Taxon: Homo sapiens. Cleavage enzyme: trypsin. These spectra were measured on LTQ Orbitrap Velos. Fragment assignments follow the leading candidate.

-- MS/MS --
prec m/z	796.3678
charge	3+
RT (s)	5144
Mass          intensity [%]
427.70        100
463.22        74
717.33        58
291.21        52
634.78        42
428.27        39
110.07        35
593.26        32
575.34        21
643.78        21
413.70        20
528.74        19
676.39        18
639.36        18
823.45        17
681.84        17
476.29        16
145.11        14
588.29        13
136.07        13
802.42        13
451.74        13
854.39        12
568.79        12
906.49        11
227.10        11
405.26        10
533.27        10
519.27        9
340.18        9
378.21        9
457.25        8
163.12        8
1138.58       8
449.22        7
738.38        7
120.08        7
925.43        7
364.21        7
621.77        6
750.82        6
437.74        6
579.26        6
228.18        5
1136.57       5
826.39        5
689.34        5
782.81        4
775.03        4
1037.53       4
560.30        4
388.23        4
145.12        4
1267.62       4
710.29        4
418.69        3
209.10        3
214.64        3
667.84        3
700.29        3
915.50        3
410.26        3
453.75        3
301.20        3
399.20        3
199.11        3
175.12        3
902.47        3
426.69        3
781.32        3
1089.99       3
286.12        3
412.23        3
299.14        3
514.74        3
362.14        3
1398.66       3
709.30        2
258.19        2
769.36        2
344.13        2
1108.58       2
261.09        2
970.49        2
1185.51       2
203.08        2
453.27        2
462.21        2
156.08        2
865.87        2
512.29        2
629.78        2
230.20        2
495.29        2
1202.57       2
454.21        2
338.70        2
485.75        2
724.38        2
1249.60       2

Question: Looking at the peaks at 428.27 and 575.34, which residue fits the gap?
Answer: The gap comes to 147.07. The residue that fits is phenylalanine (F), residue mass 147.07.

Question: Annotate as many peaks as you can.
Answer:
| m/z | ion |
|---|---|
| 110.07 | imm(H) |
| 120.08 | imm(F) |
| 145.11 | intact tag |
| 203.08 | int. AM |
| 209.10 | int. HA |
| 214.64 | y2^2+ |
| 261.09 | int. ME |
| 291.21 | y1 |
| 301.20 | a2 |
| 338.70 | y4^2+ |
| 344.13 | int. MET-H2O |
| 362.14 | int. MET |
| 410.26 | y2-H2O |
| 412.23 | y5^2+ |
| 418.69 | b6-H2O^2+ |
| 427.70 | b6^2+ |
| 428.27 | y2 |
| 453.75 | y6-CH4SO^2+ |
| 454.21 | b7-H2O^2+ |
| 457.25 | b3 |
| 463.22 | b7^2+ |
| 485.75 | y6^2+ |
| 528.74 | b8^2+ |
| 560.30 | a4 |
| 575.34 | y3 |
| 588.29 | b4 |
| 593.26 | b9^2+ |
| 634.78 | b10-H2O^2+ |
| 643.78 | b10^2+ |
| 676.39 | y4 |
| 689.34 | a5 |
| 709.30 | b11^2+ |
| 717.33 | b5 |
| 775.03 | precursor-CH4SO^3+ |
| 782.81 | b12^2+ |
| 823.45 | y5 |
| 826.39 | a6 |
| 854.39 | b6 |
| 906.49 | y6-CH4SO |
| 925.43 | b7 |
| 970.49 | y6 |
| 1037.53 | y7-CH4SO |
| 1138.58 | y8-CH4SO |
| 1185.51 | b9 |
| 1202.57 | y8 |
| 1267.62 | y9-CH4SO |
| 1398.66 | y10-CH4SO |

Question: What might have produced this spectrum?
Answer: [+144.1021]-PSQMEHAMETMM[+15.9949]FTFHK[+144.1021]
Confidence: 98%

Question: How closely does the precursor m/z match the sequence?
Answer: The deviation from the calculated m/z of 796.3680 is -0.3 ppm.

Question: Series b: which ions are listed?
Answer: b3, b4, b5, b6, b7, b8, b9, b10, b11 and b12.

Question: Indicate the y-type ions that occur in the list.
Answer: y1, y2, y3, y4, y5, y6 and y8.

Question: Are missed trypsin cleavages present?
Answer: No site was missed.